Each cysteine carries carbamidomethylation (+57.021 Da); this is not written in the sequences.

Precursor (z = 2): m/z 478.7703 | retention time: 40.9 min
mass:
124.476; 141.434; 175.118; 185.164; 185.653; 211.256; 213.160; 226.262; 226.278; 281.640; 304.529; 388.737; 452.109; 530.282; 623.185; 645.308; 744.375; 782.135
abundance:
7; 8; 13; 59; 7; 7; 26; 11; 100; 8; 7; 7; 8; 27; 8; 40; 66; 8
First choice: VIVDAHFR
Conf.: near certain, 99%
Modified residues: none
Molecular formula: C44H69N13O11
Calculated mass: 955.5240 Da
Bond coverage: 4 of 7
Ions assigned: 744.375 y6+, 185.164 a2+, 645.308 y5+, 530.282 y4+, 213.160 b2+, 175.118 y1+

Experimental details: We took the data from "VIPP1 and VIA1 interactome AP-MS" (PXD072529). The study's record names Synechocystis sp. PCC 6803 and Chlamydomonas reinhardtii. Conditions of this sample: extract: co-immunoprecipitation eluate, in-gel trypsin digest. The digestion used trypsin. For these spectra the fragmentation method was HCD.